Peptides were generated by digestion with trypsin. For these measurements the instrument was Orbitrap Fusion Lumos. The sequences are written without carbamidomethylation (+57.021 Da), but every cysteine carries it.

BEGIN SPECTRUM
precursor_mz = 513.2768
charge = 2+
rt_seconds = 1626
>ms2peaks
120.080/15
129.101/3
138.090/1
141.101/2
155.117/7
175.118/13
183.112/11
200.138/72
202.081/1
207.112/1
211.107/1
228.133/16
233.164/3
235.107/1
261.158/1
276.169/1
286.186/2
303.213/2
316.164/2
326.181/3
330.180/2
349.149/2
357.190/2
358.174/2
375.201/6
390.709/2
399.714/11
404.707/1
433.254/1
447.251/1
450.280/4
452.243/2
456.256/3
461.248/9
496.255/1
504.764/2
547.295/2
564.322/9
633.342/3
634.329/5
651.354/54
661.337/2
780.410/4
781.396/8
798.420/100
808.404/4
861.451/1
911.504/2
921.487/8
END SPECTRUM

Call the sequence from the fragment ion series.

For the precursor at m/z 513.2768 in charge state 2+, the neutral mass is 1024.539 Da.

The y ladder begins at 19.018 (water plus a proton) and is read from the C-terminus:
y1 175.118: +156.100 = R
y2 303.213: +128.095 = K
y3 450.280: +147.067 = F
y4 564.322: +114.042 = N
y5 651.354: +87.032 = S
y6 798.420: +147.066 = F
y7 911.504: +113.084 = L/I
Gap between the last y ion and the whole peptide (MH+): 114.04 = N

b ions read from the N-terminal end; the starting point is a proton (1.007):
b2 228.133: +227.126 = tentatively A + R, or L/I + N, or Q + V, order unknown
b3 375.201: +147.068 = F

Calculated mass 1024.545 Da; matched peptide NLFSNFKR. Note that the steps do not separate L from I.

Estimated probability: 0.99
Explained peaks: {"y6": 798.420, "a2": 200.138, "y5": 651.354, "b2": 228.133, "immonium F": 120.080, "y1": 175.118, "y6++": 399.714, "y4": 564.322, "y6-NH3": 781.396, "b3": 375.201, "y5-NH3": 634.329, "y6-H2O": 780.410, "y3": 450.280, "int(LF-CO)": 233.164, "y5++": 326.181, "y7++": 456.256, "y5-H2O": 633.342, "y7": 911.504, "y4-NH3": 547.295, "prec-NH3++": 504.764, "y2": 303.213, "int(FSN)": 349.149, "y6-H2O++": 390.709, "b3-NH3": 358.174, "b3-H2O": 357.190, "y2-NH3": 286.186, "y3-NH3": 433.254, "int(FS-CO)": 207.112, "int(FS)": 235.107, "y7-H2O++": 447.251, "int(FK)": 276.169, "b2-NH3": 211.107, "int(SN)": 202.081, "int(LF)": 261.158}